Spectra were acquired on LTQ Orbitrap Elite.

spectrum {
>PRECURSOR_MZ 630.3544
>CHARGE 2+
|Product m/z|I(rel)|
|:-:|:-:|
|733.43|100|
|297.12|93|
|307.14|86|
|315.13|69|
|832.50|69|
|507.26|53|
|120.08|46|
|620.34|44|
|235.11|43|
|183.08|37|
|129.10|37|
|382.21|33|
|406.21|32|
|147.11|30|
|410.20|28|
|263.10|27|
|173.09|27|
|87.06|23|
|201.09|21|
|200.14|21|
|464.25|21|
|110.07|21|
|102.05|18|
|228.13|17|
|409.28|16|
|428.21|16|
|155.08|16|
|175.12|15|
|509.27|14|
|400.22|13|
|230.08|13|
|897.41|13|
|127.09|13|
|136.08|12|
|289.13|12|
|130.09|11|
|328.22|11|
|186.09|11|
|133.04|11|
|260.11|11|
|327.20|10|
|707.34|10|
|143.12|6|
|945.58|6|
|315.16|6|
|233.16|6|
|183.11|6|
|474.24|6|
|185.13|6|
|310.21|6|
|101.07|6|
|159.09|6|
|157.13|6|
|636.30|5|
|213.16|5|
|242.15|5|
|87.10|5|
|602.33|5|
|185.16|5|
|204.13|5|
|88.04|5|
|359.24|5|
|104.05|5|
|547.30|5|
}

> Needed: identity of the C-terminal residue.
It is lysine (K).

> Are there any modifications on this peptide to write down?
Yes, this peptide carries carbamidomethylation on C10.

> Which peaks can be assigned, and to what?
y6	733.43
b3-H2O	297.12
y2	307.14
b3	315.13
y7	832.50
y4	507.26
y5	620.34
b2-H2O	183.08
y1-H2O	129.10
y3	406.21
y1	147.11
b4-H2O	410.20
a2	173.09
immonium N	87.06
b2	201.09
internal NL-CO	200.14
a1	102.05
internal NL	228.13
b4	428.21
b5-H2O	509.27
a4	400.22
y2-H2O	289.13
y1-NH3	130.09
internal LLT	328.22
internal AN	186.09
immonium C(cam)	133.04
internal VC[Carbamidomethyl]	260.11
internal NLV	327.20
y8	945.58
internal LTVC[Carbamidomethyl]	474.24
internal LLT-H2O	310.21
internal LV	213.16
y5-H2O	602.33
internal LV-CO	185.16

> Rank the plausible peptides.
1. EANLVLLTVC[Carbamidomethyl]K	0.99

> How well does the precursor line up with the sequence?
The calculated value is m/z 630.3550, and the resulting error is -1.0 ppm.

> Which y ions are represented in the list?
y1, y2, y3, y4, y5, y6, y7 and y8.

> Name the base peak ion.
At m/z 733.43 the ion is y6, which denotes the last 6 residues (LLTVCK), charge 1+.

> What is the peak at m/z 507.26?
Peak m/z 507.26 -> y4: the last 4 residues (TVCK), charge 1+.